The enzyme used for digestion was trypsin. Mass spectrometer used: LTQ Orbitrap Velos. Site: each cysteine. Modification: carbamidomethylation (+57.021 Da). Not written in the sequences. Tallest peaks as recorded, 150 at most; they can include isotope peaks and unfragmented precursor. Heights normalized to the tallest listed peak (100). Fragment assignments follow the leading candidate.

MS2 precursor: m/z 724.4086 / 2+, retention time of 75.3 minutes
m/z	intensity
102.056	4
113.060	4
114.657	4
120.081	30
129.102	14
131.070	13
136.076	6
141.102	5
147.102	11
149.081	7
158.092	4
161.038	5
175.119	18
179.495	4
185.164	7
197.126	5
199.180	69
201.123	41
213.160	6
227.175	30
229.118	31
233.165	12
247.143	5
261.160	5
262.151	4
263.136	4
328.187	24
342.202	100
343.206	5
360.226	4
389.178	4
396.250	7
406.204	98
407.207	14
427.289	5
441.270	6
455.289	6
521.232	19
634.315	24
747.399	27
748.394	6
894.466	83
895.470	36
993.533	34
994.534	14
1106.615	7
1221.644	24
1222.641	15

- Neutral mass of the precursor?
  The value is 1446.803 Da, the product of (m/z − 1.00728) and 2.

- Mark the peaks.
  342.202 b3
406.204 y4
894.466 y8
199.180 a2
201.123 int. LD-CO
895.470 y8 isotope
993.533 y9
229.118 int. LD
227.175 b2
120.081 imm. F
747.399 y7
634.315 y6
328.187 int. DLV
1221.644 y11
521.232 y5
175.119 y1
1222.641 y11 isotope
994.534 y9 isotope
407.207 y4 isotope
233.165 int. FL-CO
185.164 int. LV-CO
1106.615 y10
441.270 int. LDLV
213.160 int. LV
455.289 b4
427.289 a4
343.206 b3 isotope
247.143 int. VF
261.160 int. FL
158.092 y1-NH3
360.226 int. LVF
389.178 y4-NH3
262.151 y2

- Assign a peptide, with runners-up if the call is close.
  LLDLVFLLDGSSR (99%)

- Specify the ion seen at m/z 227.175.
  The ion at m/z 227.175 is b2, corresponding to the first 2 residues (LL), charge 1+.

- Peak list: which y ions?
  y1, y2, y4, y5, y6, y7, y8, y9, y10 and y11.

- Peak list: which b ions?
  b2, b3 and b4.

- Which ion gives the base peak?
  The peak at m/z 342.202 is assigned to b3, which represents the first 3 residues (LLD), charge 1+.